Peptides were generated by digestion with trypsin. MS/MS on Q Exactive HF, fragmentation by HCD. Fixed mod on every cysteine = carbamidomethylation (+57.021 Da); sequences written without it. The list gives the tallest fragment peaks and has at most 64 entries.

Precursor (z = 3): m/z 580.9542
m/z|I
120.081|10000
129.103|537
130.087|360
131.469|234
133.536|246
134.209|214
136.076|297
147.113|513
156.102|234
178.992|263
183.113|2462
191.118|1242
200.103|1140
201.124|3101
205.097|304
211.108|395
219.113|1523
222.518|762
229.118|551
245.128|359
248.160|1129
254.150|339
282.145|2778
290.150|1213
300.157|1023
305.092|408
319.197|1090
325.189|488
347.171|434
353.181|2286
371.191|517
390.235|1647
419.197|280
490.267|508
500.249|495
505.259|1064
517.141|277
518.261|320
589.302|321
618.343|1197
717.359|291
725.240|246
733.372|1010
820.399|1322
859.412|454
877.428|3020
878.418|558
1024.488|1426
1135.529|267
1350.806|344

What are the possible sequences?
EVAAFAQFGSDLDAATK
Match confidence: high

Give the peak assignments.
y1	147.11
y2	248.16
y3	319.20
y4	390.24
y5	505.26
y6	618.34
y7	733.37
y8	820.40
y9	877.43
y10	1024.49
b2	229.12
b3	300.16
b4	371.19
b5	518.26
b6	589.30
b7	717.36
y1-H2O	129.10
y1-NH3	130.09
y9-H2O	859.41
y11-NH3	1135.53
b2-H2O	211.11
b3-H2O	282.15
b4-H2O	353.18
b5-H2O	500.25
a2	201.12
a5	490.27
internal AF-CO	191.12
internal AQ	200.10
internal FG	205.10
internal AF	219.11
internal AAF	290.15
internal FAQ	347.17
Imm-F	120.08

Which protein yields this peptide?
ATP synthase subunit alpha (SMACR_05959, A0A8S8ZW40), residues 440 to 456.